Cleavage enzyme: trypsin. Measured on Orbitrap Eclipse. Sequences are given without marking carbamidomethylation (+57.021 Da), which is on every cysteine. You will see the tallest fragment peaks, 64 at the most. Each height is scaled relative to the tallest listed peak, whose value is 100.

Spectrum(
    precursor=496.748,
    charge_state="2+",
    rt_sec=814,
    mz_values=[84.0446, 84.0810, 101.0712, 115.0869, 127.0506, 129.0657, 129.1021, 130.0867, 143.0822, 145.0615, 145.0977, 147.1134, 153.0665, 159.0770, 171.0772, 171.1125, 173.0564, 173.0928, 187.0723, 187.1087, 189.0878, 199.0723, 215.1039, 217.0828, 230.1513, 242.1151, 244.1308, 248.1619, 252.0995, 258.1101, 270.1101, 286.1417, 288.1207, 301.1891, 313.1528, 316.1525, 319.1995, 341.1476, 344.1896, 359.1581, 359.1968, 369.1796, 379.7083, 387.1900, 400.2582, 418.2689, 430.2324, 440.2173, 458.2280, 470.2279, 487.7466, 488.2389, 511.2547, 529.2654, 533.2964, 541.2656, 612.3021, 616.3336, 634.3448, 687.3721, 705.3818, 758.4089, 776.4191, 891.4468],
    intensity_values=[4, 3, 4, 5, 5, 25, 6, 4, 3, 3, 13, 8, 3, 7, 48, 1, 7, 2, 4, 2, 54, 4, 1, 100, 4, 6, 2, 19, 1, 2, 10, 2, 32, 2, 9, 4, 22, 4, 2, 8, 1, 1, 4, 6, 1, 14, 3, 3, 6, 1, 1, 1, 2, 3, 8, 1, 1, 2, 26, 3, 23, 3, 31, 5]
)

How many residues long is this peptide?
10 residues long.

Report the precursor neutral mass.
That works out to 991.481 Da: (m/z − 1.00728) × 2.

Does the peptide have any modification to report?
No, there is none to report.

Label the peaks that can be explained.
- 147.11: y1
- 248.16: y2
- 319.20: y3
- 418.27: y4
- 533.30: y5
- 634.34: y6
- 705.38: y7
- 776.42: y8
- 891.45: y9
- 217.08: b2
- 288.12: b3
- 359.16: b4
- 129.10: y1-H2O
- 130.09: y1-NH3
- 230.15: y2-H2O
- 301.19: y3-H2O
- 400.26: y4-H2O
- 616.33: y6-H2O
- 687.37: y7-H2O
- 344.19: y7-H2O++
- 758.41: y8-H2O
- 379.71: y8-H2O++
- 199.07: b2-H2O
- 270.11: b3-H2O
- 341.15: b4-H2O
- 189.09: a2
- 487.75: precursor-H2O++
- 488.24: precursor-NH3++
- 115.09: internal AA-CO
- 143.08: internal AA
- 145.10: internal AT-CO
- 159.08: internal DA-CO
- 171.11: internal VA
- 173.09: internal AT
- 187.07: internal DA
- 187.11: internal DV-CO
- 215.10: internal DV
- 244.13: internal AAT
- 258.11: internal DAA
- 286.14: internal DVA
- 316.15: internal TDV
- 387.19: internal ATDV
- 84.08: K-NH3 immonium

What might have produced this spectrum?
TDAATDVATK
Certainty: near certain, 99%
Other possibilities: none